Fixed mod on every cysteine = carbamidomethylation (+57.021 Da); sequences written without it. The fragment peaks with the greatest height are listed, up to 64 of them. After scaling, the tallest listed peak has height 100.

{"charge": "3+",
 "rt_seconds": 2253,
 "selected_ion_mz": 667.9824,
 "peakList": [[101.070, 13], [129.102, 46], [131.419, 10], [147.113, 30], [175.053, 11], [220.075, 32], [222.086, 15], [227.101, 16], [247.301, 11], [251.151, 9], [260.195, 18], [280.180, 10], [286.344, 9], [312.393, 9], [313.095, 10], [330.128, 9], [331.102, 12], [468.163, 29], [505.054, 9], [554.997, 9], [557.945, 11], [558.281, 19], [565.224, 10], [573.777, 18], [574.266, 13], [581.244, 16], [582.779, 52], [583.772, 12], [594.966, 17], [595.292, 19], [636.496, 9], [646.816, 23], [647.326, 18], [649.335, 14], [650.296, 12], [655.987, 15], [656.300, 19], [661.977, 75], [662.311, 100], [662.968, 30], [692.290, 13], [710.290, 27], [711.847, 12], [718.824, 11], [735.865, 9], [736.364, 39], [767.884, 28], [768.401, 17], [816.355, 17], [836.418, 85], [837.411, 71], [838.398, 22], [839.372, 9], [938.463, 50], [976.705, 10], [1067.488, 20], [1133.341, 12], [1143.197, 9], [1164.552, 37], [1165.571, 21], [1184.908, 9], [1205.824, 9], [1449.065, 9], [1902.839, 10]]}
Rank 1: [Acetyl]-CQHLEKPETTSTCQLK - high, 99%
Mods: acetylation on the N-terminus
Precursor mass error: -2.1 ppm
From protein: Thrombospondin type-1 domain-containing protein 4 (THSD4, Q6ZMP0)
Location: 719-734
Measured neutral mass: 2000.925 Da
Residues the ladder does not order: C1-Q2, T12-Q14
Interpreted peaks:
101.07,Q immonium
129.10,y1-H2O
147.11,y1
175.05,a1
227.10,int. PE
251.15,int. HL
260.20,y2
313.10,b2-H2O
331.10,b2
468.16,b3
557.95,y14 3+
558.28,y14 3+ M+1
573.78,y10-H2O 2+
574.27,b9-H2O 2+
581.24,b4
582.78,y10 2+
649.34,y5
661.98,p-H2O 3+
662.31,p-NH3 3+
692.29,b5-H2O
710.29,b5
718.82,b12-H2O 2+
736.36,y6
767.88,y13 2+
836.42,y14 2+
837.41,y7
838.40,b6
938.46,y8
1067.49,y9
1164.55,y10

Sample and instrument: The sample was taken from Homo sapiens. Proteins were digested with trypsin. Fragmentation was done with HCD.